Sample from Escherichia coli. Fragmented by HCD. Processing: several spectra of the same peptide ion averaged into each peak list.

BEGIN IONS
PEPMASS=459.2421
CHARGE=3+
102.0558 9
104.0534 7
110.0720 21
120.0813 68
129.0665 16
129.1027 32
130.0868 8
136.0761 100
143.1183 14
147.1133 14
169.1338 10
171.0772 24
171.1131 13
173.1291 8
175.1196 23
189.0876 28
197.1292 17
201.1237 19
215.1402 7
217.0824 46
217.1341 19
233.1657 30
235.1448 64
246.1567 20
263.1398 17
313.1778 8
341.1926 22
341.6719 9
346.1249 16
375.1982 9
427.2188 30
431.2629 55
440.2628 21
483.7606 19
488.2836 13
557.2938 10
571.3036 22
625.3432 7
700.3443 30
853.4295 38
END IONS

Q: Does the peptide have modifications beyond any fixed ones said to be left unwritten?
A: No, nothing to report.

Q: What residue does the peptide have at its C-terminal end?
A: R (arginine).

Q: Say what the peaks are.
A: 175.1196 is y1+ +R, 246.1567 is y2+ +A, 375.1982 is y3+ +E, 488.2836 is y4+ +L, 625.3432 is y5+ +H, 313.1778 is y5++, 853.4295 is y8+ +GGN, 427.2188 is y8++, 483.7606 is y9++ +L, 557.2938 is y10++ +F, 263.1398 is b2+ +YV, 235.1448 is a2+, 143.1183 is int(LG-CO), 171.1131 is int(LG), 102.0558 is E immonium, 110.0720 is H immonium, 120.0813 is F immonium, 136.0761 is Y immonium

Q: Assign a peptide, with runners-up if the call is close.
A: YVFLGGNHLEAR - 99%

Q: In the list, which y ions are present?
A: y1, y2, y3, y4, y5, y8, y9 and y10.

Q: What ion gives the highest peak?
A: The ion observed at m/z 136.0761 is Y immonium. It represents the immonium ion of tyrosine.